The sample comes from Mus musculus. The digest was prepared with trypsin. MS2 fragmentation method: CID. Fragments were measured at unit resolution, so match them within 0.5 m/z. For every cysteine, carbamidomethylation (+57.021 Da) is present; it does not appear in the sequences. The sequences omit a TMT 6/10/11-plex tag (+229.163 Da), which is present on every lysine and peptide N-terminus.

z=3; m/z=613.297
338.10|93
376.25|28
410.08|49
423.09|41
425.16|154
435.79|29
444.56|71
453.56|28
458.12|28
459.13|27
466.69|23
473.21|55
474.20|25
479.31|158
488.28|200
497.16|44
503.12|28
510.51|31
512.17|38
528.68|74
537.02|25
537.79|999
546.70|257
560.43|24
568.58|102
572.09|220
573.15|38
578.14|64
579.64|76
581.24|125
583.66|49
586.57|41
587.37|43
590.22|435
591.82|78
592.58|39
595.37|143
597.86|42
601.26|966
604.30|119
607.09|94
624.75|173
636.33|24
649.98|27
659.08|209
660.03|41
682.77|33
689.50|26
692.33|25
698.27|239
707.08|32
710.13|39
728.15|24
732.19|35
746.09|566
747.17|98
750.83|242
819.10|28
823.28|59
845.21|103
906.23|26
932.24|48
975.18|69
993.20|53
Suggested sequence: TQTGDSSSVSSFSYR
Reliability: almost certain
Theoretical neutral mass: 1836.8693 Da; Explained intensity: 61%; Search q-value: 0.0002
Peak annotations:
338.10 y2
423.09 y7²⁺
425.16 y3
466.69 y8²⁺
488.28 b8-H2O²⁺
537.79 b9-H2O²⁺
546.70 b9²⁺
572.09 y4
573.15 y4 M+1
581.24 b10-H2O²⁺
590.22 b10²⁺
607.09 prec-H2O³⁺
624.75 b11-H2O²⁺
659.08 y5
660.03 y5 M+1
698.27 b12-H2O²⁺
728.15 y6-H2O
732.19 b5
746.09 y6
747.17 y6 M+1
750.83 b13²⁺
819.10 b6
845.21 y7
906.23 b7
932.24 y8
993.20 b8